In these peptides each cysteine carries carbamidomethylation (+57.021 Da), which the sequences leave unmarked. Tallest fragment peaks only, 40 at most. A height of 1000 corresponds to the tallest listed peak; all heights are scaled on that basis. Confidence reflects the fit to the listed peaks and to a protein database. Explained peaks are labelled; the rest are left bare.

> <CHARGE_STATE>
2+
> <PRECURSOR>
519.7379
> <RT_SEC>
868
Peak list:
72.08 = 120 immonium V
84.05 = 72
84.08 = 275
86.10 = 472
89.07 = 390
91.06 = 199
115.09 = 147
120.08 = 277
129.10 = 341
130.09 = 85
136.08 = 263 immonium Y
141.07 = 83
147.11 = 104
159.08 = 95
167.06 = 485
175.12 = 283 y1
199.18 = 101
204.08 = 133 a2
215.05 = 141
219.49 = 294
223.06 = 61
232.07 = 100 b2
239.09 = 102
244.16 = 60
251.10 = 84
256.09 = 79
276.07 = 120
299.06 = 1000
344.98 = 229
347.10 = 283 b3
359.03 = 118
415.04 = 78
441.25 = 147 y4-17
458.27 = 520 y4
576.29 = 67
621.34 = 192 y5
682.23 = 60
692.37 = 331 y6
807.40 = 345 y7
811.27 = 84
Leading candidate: ACDAYPSVR (99%)
Elemental formula: C43H67N13O15S
Theoretical neutral mass: 1037.4600 Da
Mass error: +1.2 ppm
Matched intensity: 32%
Bond coverage: 5 of 8
Precursor neutral mass: 1037.461 Da

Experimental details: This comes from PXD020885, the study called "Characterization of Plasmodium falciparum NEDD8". The sample comes from Saccharomyces cerevisiae. Sample conditions: strain: BY4741; material: anti-HA immunoprecipitate of cell lysate; genotype: rub1 deletion expressing HA-tagged P. falciparum NEDD8; treatment: anti-HA immunoprecipitation; medium: YPD; extract: in-gel tryptic digest. The proteins underwent trypsin digestion. MS/MS on Q Exactive HF, fragmentation by HCD.